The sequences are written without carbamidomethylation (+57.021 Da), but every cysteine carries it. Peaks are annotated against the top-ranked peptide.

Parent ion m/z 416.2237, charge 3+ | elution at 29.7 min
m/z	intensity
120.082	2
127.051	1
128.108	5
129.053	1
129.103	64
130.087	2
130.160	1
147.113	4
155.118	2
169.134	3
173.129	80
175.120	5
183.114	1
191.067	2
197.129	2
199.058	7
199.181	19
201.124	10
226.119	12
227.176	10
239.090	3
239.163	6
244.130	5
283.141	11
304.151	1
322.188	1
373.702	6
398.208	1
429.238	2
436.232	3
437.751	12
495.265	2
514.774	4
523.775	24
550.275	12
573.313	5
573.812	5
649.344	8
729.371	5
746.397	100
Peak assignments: 175.120: y1 | 322.188: y2 | 436.232: y3 | 550.275: y4 | 649.344: y5 | 746.397: y6 | 373.702: y6(2+) | 437.751: y7(2+) | 495.265: y8(2+) | 523.775: y9(2+) | 573.313: y10(2+) | 201.124: b2 | 729.371: y6-NH3 | 429.238: y7-NH3(2+) | 514.774: y9-H2O(2+) | 183.114: b2-H2O | 173.129: a2 | 169.134: PV-CO internal | 197.129: PV internal | 244.130: DK internal | 398.208: GDKP internal | 120.082: imm F | 573.812: y10(2+) 13C
Possible identities:
1. TVGDKPVNNFR [0.99]
PTMs: none; Monoisotopic mass: 1245.6466 Da; Share of listed intensity explained: 66%; Bond coverage: 10 of 10; Taxon: Homo sapiens; Precursor neutral mass: 1245.649 Da

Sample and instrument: The sample is from Homo sapiens. These are HCD spectra.